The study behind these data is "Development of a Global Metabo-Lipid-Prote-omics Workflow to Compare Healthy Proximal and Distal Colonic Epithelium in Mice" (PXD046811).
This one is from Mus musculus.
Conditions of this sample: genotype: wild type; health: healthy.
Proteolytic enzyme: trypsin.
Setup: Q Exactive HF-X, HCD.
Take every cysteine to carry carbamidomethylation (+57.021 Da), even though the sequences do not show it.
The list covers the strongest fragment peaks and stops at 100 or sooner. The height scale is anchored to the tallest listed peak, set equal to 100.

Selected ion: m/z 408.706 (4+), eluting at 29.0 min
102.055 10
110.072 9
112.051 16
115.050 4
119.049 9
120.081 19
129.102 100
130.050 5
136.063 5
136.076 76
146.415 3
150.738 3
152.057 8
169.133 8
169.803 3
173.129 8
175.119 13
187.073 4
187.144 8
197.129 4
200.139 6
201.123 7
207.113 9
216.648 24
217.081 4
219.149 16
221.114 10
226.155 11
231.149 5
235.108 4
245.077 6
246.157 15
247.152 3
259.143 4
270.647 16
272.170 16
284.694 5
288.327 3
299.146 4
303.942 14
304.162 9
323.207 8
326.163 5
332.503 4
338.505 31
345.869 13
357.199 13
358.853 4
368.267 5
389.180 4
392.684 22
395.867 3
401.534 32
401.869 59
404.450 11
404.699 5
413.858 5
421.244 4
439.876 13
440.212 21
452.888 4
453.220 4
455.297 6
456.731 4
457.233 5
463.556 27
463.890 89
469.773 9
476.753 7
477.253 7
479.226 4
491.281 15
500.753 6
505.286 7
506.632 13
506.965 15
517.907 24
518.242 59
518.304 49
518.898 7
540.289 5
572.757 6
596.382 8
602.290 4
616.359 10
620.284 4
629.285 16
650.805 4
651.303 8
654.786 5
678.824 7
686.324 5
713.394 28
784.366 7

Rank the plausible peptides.
KFVEDTKN[Deamidated]EVHER
Conf.: firm, 98%

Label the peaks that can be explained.
y_1 at 175.119; y_2 at 304.162; y_3^2+ at 221.114; y_4 at 540.289; y_4^2+ at 270.647; y_6 at 784.366; y_6^2+ at 392.684; y_7^2+ at 456.731; y_8^3+ at 338.505; y_10^2+ at 629.285; y_11^2+ at 678.824; y_11^3+ at 452.888; y_5-H2O^2+ at 326.163; y_10-H2O^2+ at 620.284; b_2-NH3 at 259.143; precursor-NH3^4+ at 404.450; E immonium at 102.055; H immonium at 110.072; F immonium at 120.081; precursor-NH3^4+ 13C at 404.699; y_11^3+ 13C at 453.220

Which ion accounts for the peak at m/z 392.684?
At m/z 392.684 the ion is y_6^2+, which denotes the last 6 residues (NEVHER), charge 2+.

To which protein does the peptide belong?
Carbonyl reductase [NADPH] 3 (Cbr3, Q8K354), residues 174 to 186.

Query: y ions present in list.
y1, y2, y3, y4, y6, y7, y8, y10 and y11.